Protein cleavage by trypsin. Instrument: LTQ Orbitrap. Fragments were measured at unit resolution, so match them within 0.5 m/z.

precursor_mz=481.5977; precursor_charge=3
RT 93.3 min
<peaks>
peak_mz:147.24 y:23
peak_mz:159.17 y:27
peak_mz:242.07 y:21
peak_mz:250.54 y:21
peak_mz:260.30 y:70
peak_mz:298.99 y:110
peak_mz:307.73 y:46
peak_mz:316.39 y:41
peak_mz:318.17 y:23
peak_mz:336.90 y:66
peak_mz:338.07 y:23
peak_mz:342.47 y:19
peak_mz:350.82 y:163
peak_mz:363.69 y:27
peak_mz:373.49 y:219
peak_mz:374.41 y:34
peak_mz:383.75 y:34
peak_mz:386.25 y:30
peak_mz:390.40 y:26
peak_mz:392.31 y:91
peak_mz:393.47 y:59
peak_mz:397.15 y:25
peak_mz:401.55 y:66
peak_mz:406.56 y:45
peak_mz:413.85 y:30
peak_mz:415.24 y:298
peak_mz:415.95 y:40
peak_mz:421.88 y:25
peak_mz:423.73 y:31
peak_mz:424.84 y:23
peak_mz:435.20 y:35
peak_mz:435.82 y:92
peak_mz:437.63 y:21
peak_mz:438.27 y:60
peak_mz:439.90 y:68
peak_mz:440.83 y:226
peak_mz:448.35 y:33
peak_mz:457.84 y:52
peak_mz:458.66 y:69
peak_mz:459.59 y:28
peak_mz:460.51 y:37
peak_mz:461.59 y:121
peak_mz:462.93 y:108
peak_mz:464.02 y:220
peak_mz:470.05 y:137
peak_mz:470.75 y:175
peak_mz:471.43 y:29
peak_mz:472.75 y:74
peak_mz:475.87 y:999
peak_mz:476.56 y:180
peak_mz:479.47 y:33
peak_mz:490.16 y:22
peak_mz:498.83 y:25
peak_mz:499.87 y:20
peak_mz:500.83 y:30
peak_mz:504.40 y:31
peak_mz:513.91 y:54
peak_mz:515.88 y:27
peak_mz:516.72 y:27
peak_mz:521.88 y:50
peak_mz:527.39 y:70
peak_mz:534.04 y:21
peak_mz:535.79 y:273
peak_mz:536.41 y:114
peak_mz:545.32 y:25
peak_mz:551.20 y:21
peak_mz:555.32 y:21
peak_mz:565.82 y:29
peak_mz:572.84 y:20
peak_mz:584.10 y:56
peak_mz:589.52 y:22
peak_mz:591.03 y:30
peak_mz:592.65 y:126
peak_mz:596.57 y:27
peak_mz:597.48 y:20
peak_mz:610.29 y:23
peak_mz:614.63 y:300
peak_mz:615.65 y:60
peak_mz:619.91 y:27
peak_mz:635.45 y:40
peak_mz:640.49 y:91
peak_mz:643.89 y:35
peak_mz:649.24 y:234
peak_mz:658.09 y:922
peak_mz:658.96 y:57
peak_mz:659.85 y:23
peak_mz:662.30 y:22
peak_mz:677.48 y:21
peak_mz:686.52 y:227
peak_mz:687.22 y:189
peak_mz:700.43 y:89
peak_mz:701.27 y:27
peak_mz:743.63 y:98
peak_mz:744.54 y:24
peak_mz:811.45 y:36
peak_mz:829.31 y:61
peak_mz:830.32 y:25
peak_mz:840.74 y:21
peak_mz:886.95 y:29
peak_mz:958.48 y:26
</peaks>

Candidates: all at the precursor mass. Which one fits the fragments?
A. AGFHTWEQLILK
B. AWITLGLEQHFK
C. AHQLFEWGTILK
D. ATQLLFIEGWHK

A: AGFHTWEQLILK. Matched fragment ions of the b and y series: 19 for A, 6 for B, 12 for C and 8 for D.

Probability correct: 0.99
Ions assigned: 147.24: y1, 159.17: W immonium, 260.30: y2, 350.82: b6 2+, 373.49: y3, 374.41: y3 iso1, 415.24: b7 2+, 475.87: prec-H2O 3+, 535.79: b9 2+, 592.65: b10 2+, 614.63: y5, 615.65: y5 iso1, 649.24: b11 2+ or y10-H2O 2+, 658.09: y10 2+, 686.52: y11 2+, 700.43: b6, 701.27: b6 iso1, 743.63: y6, 744.54: y6 iso1